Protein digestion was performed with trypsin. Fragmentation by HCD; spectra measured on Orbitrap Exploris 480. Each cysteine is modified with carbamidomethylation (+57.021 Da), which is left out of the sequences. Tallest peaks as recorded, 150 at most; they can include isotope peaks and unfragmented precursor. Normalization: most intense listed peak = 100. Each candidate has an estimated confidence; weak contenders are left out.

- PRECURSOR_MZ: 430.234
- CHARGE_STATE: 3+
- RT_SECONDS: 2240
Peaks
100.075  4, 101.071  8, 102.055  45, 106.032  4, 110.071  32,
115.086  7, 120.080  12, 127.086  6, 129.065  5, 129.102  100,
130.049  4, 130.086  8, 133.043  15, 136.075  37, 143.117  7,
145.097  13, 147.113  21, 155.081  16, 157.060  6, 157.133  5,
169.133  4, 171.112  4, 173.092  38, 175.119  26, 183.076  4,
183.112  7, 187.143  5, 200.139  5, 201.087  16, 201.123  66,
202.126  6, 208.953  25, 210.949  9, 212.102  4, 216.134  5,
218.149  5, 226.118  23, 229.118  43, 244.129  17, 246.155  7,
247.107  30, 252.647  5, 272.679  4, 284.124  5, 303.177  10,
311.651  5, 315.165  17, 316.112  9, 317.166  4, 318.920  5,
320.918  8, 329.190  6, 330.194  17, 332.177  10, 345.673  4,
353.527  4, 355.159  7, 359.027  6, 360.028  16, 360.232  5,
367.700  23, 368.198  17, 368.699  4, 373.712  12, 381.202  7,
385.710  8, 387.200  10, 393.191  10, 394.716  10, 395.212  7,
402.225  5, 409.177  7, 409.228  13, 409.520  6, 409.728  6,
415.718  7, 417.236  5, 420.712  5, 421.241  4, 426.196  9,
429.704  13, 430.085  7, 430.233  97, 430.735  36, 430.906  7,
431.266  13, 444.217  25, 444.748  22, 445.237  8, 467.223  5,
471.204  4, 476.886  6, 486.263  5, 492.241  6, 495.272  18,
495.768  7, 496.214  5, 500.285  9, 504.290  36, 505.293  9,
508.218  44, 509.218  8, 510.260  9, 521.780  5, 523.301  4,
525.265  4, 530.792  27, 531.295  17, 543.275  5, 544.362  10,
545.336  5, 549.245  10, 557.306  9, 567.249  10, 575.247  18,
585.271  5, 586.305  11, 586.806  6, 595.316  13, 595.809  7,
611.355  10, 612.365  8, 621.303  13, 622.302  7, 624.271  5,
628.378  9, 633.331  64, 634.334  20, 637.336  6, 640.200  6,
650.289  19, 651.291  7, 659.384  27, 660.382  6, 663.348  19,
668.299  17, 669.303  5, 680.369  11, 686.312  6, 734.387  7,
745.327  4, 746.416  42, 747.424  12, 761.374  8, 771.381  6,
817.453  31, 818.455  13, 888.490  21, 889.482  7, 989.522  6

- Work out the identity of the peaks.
  430.233 -> prec^3 | 201.123 -> a2 | 633.331 -> y6 | 102.055 -> Imm-E | 229.118 -> b2 | 746.416 -> y7 | 504.290 -> y5 | 817.453 -> y8 | 530.792 -> y11^2 | 175.119 -> y1 | 226.118 -> int ATA-H2O | 444.748 -> y9^2 | 888.490 -> y9 | 634.334 -> y6 13C | 495.272 -> y10^2 | 315.165 -> int ATAA | 531.295 -> y11^2 13C | 244.129 -> int ATA | 409.228 -> y8^2 | 818.455 -> y8 13C | 595.316 -> y12^2 | 373.712 -> y7^2 | 747.424 -> y7 13C | 586.305 -> y12-H2O^2 | 505.293 -> y5 13C | 586.806 -> y12-H2O^2 13C | 409.728 -> y8^2 13C | 202.126 -> a2 13C | 360.232 -> y3 | 486.263 -> y10-H2O^2 | 521.780 -> y11-H2O^2 | 543.275 -> b6 | 252.647 -> y5^2 | 317.166 -> y6^2 | 525.265 -> b6-H2O

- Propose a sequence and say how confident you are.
  VEATAAIEGSGKR
Certainty: 99%
Probably mixed in: AGHTEATIDM[+15.9949]AR (3+, m/z 430.20): 129.065 -> b2 | 246.155 -> y2 | 393.191 -> y3 | 496.214 -> b5 | 508.218 -> y4 | 567.249 -> b6 | 621.303 -> y5 | 668.299 -> b7